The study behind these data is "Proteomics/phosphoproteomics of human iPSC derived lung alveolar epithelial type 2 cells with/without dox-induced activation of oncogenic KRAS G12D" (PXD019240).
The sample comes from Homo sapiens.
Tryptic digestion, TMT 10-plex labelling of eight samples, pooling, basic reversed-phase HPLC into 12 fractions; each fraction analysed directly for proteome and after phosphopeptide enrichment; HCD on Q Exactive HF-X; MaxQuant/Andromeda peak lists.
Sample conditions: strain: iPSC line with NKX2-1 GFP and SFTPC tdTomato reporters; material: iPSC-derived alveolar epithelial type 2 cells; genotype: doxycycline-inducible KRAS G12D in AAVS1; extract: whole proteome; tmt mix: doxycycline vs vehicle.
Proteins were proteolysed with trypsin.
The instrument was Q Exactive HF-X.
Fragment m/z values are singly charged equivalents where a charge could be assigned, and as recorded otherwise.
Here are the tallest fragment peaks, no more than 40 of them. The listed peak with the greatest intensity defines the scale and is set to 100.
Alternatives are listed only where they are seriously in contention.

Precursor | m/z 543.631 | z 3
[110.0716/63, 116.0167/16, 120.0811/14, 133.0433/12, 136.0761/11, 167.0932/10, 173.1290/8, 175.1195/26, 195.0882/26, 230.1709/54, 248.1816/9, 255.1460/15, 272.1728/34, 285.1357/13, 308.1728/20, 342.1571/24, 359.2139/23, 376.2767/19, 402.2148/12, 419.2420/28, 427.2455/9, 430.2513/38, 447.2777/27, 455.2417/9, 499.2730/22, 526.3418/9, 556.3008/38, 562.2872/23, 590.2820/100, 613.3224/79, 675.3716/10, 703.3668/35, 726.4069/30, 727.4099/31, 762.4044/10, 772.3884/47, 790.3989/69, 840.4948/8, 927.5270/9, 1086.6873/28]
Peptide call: (tmt)-EAC(cam)LSILGHFPR, near certain, 99%
Modifications: a TMT 6/10/11-plex tag on the N-terminus and carbamidomethylation on C3; Formula: C70[13C]4H118N19[15N]O19S; Bonds covered: 11 of 11; Source protein: Ribonucleases P/MRP protein subunit POP1 (POP1, Q99575); Residues: 843-854; Taxon: Homo sapiens; Observed mass: 1627.871 Da; Order not shown by the fragments: none
Interpreted peaks: b3 = 590.2820, y5 = 613.3224, b5 = 790.3989, Imm-H = 110.0716, tag ion = 230.1709, b5-H2O = 772.3884, b2 = 430.2513, y4 = 556.3008, b4 = 703.3668, y2 = 272.1728, y6 = 726.4069, y3 = 419.2420, internal GH = 195.0882, y1 = 175.1195, internal GHF = 342.1571, a3 = 562.2872, b1 = 359.2139, internal LGH = 308.1728, y2-NH3 = 255.1460, Imm-F = 120.0811, internal HF = 285.1357, y3-NH3 = 402.2148, Imm-C(cam) = 133.0433, a5 = 762.4044, a4 = 675.3716, internal GH-CO = 167.0932, internal LGHF = 455.2417